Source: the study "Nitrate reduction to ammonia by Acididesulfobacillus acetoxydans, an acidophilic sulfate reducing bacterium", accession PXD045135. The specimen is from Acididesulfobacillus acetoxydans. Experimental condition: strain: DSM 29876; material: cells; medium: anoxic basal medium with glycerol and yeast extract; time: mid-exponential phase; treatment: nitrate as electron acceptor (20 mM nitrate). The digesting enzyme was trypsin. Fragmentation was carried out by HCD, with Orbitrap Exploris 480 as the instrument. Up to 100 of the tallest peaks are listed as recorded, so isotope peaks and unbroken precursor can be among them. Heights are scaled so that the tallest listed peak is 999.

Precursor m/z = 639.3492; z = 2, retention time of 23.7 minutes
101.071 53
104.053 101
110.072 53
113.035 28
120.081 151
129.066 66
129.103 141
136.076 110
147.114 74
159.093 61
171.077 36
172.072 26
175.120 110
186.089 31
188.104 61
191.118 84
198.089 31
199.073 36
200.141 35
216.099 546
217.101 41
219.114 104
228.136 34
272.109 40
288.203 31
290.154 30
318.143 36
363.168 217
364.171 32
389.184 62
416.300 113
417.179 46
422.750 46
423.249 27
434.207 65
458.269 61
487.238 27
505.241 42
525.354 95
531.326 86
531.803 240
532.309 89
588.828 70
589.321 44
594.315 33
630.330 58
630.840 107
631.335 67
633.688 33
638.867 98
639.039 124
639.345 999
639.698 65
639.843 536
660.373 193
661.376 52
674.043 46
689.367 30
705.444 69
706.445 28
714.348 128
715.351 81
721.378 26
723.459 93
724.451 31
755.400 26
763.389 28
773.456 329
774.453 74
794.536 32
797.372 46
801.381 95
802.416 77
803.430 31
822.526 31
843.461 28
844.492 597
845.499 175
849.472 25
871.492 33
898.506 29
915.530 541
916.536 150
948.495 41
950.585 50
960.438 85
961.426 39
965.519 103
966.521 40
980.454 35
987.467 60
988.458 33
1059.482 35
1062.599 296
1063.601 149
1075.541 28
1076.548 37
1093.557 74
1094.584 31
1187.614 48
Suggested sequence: TNFAALEDKLR
Estimated confidence: near certain, 99%
Modifications: none
Calculated monoisotopic mass: 1276.6776 Da
Explained intensity: 66%
Protein match: Ribosomal RNA small subunit methyltransferase H (rsmH, A0A8S0XCW9)
Position in protein: 142-152
Organism: Acididesulfobacillus acetoxydans
Measured neutral mass: 1276.684 Da
Interpreted peaks:
ion	m/z
prec++	639.345
y7	844.492
b2	216.099
y8	915.530
prec++ isotope	639.843
y6	773.456
y9	1062.599
y9++	531.803
b3	363.168
y5	660.373
y7 isotope	845.499
imm F	120.081
y8 isotope	916.536
y9 isotope	1063.601
y3	416.300
y1	175.120
prec-NH3++	630.840
internal-FA	219.114
y9++ isotope	532.309
y4	531.326
internal-FA-CO	191.118
y6 isotope	774.453
y10++	588.828
b4	434.207
a2	188.104
y8++	458.269
y5 isotope	661.376
y7++	422.750
b4-NH3	417.179
b5	505.241
b2 isotope	217.101
b2-NH3	199.073
b3 isotope	364.171
y2	288.203
b2-H2O	198.089
internal-FAA	290.154
y8-NH3	898.506
y7++ isotope	423.249